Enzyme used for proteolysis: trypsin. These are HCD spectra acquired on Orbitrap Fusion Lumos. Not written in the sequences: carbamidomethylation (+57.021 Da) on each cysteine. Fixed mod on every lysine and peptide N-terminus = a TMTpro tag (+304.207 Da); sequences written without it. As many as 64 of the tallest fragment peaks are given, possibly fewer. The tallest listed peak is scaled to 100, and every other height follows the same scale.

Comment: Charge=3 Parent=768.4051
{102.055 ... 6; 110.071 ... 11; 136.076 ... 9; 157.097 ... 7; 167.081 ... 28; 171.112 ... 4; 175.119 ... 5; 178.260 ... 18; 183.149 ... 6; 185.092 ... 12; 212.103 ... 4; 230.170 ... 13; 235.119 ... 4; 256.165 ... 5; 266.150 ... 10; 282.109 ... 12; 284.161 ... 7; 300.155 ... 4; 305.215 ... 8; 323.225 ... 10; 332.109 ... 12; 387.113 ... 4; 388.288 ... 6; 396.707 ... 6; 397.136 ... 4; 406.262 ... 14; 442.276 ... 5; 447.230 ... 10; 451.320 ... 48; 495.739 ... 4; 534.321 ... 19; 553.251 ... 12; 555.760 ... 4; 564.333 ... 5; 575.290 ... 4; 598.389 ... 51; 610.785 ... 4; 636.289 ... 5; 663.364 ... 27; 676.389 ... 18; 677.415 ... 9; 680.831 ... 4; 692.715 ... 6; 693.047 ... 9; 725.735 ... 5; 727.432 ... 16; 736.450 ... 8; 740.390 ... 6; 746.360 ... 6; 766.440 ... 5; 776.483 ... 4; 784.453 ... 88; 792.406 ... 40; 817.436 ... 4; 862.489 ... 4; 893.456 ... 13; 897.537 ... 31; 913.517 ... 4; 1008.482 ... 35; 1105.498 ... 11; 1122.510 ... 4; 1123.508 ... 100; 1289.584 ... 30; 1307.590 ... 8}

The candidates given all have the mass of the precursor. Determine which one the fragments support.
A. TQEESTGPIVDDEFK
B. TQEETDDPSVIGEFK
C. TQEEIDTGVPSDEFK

B = TQEETDDPSVIGEFK.

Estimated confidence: 99%
Fragment assignments: 102.055 = Imm-E; 157.097 = internal-PS-CO; 167.081 = internal-PS-H2O; 171.112 = internal-IG; 185.092 = internal-PS; 266.150 = internal-PSV-H2O; 284.161 = internal-PSV; 300.155 = internal-IGE; 305.215 = whole tag; 332.109 = internal-TDD; 406.262 = b(1); 451.320 = y(1); 534.321 = b(2); 598.389 = y(2); 663.364 = b(3); 727.432 = y(3); 766.440 = y(4)-H2O; 784.453 = y(4); 792.406 = b(4); 893.456 = b(5); 897.537 = y(5); 1008.482 = b(6); 1105.498 = b(7)-H2O; 1123.508 = b(7); 1289.584 = b(9)-H2O; 1307.590 = b(9)